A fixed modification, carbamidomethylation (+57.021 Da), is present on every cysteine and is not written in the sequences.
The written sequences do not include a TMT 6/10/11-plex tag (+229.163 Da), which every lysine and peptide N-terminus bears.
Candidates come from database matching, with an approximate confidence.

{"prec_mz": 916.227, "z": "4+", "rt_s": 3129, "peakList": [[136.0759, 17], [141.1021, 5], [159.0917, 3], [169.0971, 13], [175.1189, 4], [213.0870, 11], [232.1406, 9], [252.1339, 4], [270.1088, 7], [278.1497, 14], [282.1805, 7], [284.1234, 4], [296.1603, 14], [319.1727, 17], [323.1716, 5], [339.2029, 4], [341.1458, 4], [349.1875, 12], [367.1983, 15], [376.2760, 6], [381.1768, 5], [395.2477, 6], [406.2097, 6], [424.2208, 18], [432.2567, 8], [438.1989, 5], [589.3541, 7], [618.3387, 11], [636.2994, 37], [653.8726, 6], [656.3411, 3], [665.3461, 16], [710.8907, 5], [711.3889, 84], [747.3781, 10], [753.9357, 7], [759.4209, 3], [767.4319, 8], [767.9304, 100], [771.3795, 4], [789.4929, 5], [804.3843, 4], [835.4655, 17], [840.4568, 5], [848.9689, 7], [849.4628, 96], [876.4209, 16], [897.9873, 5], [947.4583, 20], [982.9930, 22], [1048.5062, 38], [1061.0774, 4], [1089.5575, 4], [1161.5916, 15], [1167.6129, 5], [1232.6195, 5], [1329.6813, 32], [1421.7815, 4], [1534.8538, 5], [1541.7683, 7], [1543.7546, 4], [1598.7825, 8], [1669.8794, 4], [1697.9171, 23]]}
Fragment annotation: y1 +R at 175.1189, y2 +G at 232.1406, y3 +S at 319.1727, y4 +L at 432.2567, y5 +W at 618.3387, y6 +E at 747.3781, y7 +E at 876.4209, y8 +A at 947.4583, y9 +T at 1048.5062, y10 +L at 1161.5916, y11 +A at 1232.6195, y12 +P at 1329.6813, y12^2 at 665.3461, y14 +PD at 1541.7683, y14^2 at 771.3795, y15 +G at 1598.7825, y19^2 at 982.9930, b3 +KSD at 789.4929, b3^2 at 395.2477, b6^2 +LFQ at 589.3541, b7^2 +E at 653.8726, b8 +D at 1421.7815, b8^2 at 711.3889, b9 +L at 1534.8538, b9^2 at 767.9304, b10 +Y at 1697.9171, b10^2 at 849.4628, b11^2 +P at 897.9873, b15^2 at 1061.0774, y12-18^2 at 656.3411, b9-17^2 at 759.4209, b10-18^2 at 840.4568, int PA-28 at 141.1021, int PA at 169.0971, int PD at 213.0870, int GPD at 270.1088, int PPT-18 at 278.1497, int PAL at 282.1805, int DPA at 284.1234, int PPT at 296.1603, int AGPD at 341.1458, int PPTA at 367.1983, int PDPA at 381.1768, int PPTAG at 424.2208, imm. Y at 136.0759, imm. W at 159.0917
Ranking:
  KSDLFQEDLYPPTAGPDPALTAEEWLSGR: confident, 99%
Calculated monoisotopic mass: 3660.8717 Da; Bonds covered: 21 of 28; Species: Rattus norvegicus; Neutral mass: 3660.879 Da

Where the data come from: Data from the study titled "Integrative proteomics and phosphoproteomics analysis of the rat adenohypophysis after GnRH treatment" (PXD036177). The sample under study is from Rattus norvegicus. Sample conditions: material: adenohypophysis; multiplexed conditions: negative control and GnRH (gonadorelin) treated. The peptides result from digestion with trypsin. Instrument = Q Exactive HF; fragmentation = HCD.